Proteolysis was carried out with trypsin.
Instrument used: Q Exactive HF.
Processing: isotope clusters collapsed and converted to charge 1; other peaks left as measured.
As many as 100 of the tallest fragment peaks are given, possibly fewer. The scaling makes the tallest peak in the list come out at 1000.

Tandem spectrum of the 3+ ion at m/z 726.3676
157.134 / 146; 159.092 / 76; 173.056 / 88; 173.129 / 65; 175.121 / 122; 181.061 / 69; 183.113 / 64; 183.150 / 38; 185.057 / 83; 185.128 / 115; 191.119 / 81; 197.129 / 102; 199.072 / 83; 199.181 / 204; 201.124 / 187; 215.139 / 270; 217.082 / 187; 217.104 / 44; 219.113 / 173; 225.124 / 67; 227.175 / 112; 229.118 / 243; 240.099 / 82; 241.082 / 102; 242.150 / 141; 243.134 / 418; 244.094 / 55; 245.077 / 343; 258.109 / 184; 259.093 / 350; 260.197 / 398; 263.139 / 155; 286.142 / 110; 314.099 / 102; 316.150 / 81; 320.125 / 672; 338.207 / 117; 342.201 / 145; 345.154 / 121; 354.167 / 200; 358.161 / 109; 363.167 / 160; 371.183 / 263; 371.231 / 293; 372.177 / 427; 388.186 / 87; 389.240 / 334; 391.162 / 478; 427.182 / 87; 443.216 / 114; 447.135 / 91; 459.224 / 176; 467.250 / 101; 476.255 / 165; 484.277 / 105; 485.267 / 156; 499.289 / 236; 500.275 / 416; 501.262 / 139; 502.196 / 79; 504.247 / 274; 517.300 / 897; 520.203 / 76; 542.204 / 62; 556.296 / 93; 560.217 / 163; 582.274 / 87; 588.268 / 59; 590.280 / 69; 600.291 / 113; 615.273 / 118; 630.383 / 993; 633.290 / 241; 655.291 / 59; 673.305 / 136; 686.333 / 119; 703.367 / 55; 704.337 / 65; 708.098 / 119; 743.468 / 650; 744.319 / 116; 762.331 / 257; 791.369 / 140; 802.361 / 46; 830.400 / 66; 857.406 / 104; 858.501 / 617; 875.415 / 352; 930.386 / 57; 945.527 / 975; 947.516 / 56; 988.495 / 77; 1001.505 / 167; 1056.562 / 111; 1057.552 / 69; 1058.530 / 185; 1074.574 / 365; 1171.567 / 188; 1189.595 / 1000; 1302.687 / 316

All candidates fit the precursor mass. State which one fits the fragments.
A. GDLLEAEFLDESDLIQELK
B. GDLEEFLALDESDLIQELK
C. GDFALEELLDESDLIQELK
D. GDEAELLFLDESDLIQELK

Answer: C
Ion types: b and y; matched: 14 for A, 14 for B, 18 for C and 14 for D.

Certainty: high, 99%
Fragment assignments: internal AL-28 157.134; b2 173.056; internal AL 185.128; internal FA-28 191.119; internal ES-18 199.072; internal LL-28 199.181; internal LD-28 201.124; internal LE-28 215.139; internal ES 217.082; internal FA 219.113; internal LE-18 225.124; internal LL 227.175; internal LD 229.118; internal QE-18 240.099; internal EE-18 241.082; internal IQ 242.150; internal LE 243.134; internal DE 245.077; internal QE 258.109; internal EE 259.093; y2 260.197; internal SDL 316.150; b3 320.125; internal LLD 342.201; internal LEE-18 354.167; internal LDE 358.161; a4 363.167; y3-18 371.231; internal LEE 372.177; y3 389.240; b4 391.162; internal ALEE 443.216; internal DESD 447.135; a5 476.255; internal LIQE 484.277; y4-18 499.289; y4-17 500.275; b5 504.247; y4 517.300; b6-18 615.273; y5 630.383; b6 633.290; y6 743.468; b7-18 744.319; b7 762.331; b8-18 857.406; y7 858.501; b8 875.415; y8 945.527; b9 988.495; y9-18 1056.562; y9-17 1057.552; y9 1074.574; y10 1189.595; y11 1302.687